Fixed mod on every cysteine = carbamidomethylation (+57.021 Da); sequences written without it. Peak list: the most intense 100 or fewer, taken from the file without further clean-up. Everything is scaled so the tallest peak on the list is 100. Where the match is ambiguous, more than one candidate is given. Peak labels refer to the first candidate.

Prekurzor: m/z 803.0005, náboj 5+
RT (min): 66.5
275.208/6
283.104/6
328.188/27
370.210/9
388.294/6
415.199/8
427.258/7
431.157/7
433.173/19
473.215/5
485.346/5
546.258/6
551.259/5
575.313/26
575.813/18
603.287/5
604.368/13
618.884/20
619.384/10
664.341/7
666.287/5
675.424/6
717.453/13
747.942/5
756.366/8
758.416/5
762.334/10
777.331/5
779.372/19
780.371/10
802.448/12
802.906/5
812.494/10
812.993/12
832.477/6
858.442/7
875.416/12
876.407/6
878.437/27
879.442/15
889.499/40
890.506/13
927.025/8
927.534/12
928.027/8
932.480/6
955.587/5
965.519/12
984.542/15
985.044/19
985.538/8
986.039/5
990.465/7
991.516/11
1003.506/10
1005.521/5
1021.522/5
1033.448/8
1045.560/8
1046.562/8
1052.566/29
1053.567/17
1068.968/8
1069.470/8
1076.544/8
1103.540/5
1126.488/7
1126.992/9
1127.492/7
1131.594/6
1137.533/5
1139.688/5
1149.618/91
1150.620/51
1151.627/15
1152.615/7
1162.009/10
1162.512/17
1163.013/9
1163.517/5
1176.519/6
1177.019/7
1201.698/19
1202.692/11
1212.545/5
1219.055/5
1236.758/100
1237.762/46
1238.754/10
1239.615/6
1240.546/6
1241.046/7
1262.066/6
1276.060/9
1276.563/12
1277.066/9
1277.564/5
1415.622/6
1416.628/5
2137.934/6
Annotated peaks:
275.208  y2 +KK
388.294  y3 +L
604.368  y5 +SE
717.453  y6 +I
832.477  y7 +D
889.499  y8 +G
1052.566  y9 +Y
1149.618  y10 +P
575.313  y10 2+
328.188  b3 +VVE
427.258  b4 +V
415.199  EVW internal
431.157  WDE internal
433.173  PYGD internal
546.258  PYGDI internal
575.813  y10 2+ M+1
890.506  y8 M+1
1053.567  y9 M+1
1150.620  y10 M+1
1151.627  y10 M+2
Leading candidate: VVEVWWDEYKDYFYASRPESQALPYGDISELKK
Conf.: 0.90
Modified residues: none | Calculated monoisotopic mass: 4009.9414 Da | Error: +6.1 ppm | Bonds covered: 10 of 32 | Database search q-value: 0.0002 | From protein: N-acetylgalactosaminyltransferase 7 (GALNT7, Q86SF2) | Neutral mass: 4009.966 Da | Order not shown by the fragments: V1-E3, W5-L23, S29-E30

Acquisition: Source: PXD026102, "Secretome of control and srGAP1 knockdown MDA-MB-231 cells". Derived from Homo sapiens. Experimental condition: strain: MDA-MB-231; material: conditioned medium (secretome); health: breast cancer; time: 48 h conditioning. Proteolysis was carried out with trypsin. Data acquired on Q Exactive HF.